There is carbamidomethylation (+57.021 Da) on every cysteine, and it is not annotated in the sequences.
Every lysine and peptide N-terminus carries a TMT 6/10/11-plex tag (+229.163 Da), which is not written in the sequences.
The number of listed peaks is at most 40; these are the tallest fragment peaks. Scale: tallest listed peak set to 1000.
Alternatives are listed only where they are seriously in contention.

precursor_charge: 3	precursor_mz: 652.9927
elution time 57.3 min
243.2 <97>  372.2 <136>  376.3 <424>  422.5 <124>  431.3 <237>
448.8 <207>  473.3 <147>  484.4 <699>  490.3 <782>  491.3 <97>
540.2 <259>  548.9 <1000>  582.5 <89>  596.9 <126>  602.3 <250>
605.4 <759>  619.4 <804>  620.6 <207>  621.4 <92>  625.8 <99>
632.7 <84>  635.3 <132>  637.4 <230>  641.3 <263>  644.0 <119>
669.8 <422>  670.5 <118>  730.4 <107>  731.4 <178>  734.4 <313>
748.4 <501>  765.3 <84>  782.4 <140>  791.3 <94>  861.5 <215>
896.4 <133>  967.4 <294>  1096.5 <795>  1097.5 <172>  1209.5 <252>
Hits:
- FEEM[Oxidation]NAELEENK [0.99]
Formula: C78[13C]8H135N17[15N]2O30S
Calculated monoisotopic mass: 1955.9552 Da
Mass error: +0.5 ppm
Explained intensity: 83%
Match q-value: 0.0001
Protein: E3 ubiquitin-protein ligase BRE1A (RNF20, Q5VTR2)
Position in protein: 325-336
Precursor neutral mass: 1955.956 Da
Order not fixed by the main ion series: F1-E3
Peaks accounted for: 548.9 b7(2+), 619.4 y3, 1096.5 b7, 490.3 y2, 605.4 b8(2+), 484.4 b6(2+), 748.4 y4, 376.3 y1, 669.8 b9(2+), 734.4 b10(2+), 967.4 b6, 1209.5 b8, 602.3 y3-17, 431.3 y5(2+), 861.5 y5, 448.8 b5(2+), 620.6 y3 M+1, 731.4 y4-17, 1097.5 b7 M+1, 473.3 y2-17, 782.4 b4, 896.4 b5, 635.3 b3, 730.4 y4-18, 491.3 y2 M+1, 791.3 b11(2+) or y11(2+)

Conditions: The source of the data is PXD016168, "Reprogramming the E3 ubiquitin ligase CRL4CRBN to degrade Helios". Biological source: Homo sapiens. Recorded for this sample: run type: fraction series; strain: Jurkat; material: cells; health: T-cell acute lymphoblastic leukemia cell line; time: 4 hours; tmt channels: vehicle (DMSO) x3, ALV1 1 µM, ALV2 1 µM; fraction: 6. The protease here was trypsin. Instrument used: Orbitrap Fusion Lumos. Fragmentation used: CID. Fragment m/z values are accurate only to about 0.5.